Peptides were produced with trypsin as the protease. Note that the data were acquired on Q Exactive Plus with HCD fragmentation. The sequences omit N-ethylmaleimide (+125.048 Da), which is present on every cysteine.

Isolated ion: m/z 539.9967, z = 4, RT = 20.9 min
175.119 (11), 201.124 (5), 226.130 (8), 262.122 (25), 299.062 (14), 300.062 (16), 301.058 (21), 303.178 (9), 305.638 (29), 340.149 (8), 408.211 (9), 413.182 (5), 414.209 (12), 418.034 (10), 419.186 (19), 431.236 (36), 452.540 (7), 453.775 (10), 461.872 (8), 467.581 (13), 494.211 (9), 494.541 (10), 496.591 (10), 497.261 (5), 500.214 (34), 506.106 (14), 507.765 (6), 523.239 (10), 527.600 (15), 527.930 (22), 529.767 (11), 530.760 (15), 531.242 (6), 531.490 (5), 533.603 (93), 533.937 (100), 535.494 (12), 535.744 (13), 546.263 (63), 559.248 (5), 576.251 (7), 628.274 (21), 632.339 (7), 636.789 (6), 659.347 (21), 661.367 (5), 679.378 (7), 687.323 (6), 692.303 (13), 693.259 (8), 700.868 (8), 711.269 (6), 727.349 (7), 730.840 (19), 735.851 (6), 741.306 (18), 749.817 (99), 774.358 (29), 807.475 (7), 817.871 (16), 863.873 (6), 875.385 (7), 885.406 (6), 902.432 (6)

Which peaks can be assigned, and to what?
ion	m/z
y1	175.119
b4++	262.122
y2	303.178
b5++	305.638
b6-H2O++	340.149
b3	408.211
y3-NH3	414.209
b11+++	419.186
y3	431.236
b12+++	461.872
b13+++	500.214
b4	523.239
precursor-H2O++++	535.494
precursor-NH3++++	535.744
y4	546.263
b15+++	576.251
b11++	628.274
y5	659.347
y11++	687.323
b12++	692.303
y12++	730.840
b13-NH3++	741.306
b13++	749.817
y13++	774.358
y14++	817.871
b15++	863.873
y15++	875.385
y7-NH3	885.406
y7	902.432

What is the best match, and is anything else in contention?
NRHDSSSAREDQDLDQQR (confident)

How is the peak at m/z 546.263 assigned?
m/z 546.263 is identified as y4, representing the last 4 residues (DQQR), charge 1+.

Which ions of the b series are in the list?
b3, b4, b5, b11, b12, b13 and b15.